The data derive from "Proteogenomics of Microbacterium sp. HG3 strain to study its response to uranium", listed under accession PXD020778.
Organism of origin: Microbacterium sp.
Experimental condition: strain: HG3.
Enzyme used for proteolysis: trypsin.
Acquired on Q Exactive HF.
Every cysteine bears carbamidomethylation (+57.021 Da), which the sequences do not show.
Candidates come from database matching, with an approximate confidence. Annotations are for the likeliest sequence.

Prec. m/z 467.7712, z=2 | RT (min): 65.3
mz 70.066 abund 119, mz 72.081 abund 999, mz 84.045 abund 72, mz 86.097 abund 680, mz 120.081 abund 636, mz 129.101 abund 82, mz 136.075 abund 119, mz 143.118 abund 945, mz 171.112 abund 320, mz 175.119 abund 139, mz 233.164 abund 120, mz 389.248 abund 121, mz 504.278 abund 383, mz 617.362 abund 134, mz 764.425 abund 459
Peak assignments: Imm-V at 72.081; Imm-L/I at 86.097; Imm-F at 120.081; a2 at 143.118; b2 at 171.112; y1 at 175.119; y3 at 389.248; y4 at 504.278; y5 at 617.362; y6 at 764.425
Sequence: AVFLDLTR (prob. 0.99)
Modified residues: none
Molecular formula: C43H71N11O12
Theoretical neutral mass: 933.5284 Da
Error: -0.6 ppm
Bond coverage: 5 of 7
Measured neutral mass: 933.528 Da
Residues whose order the peaks leave open: A1-V2, L6-T7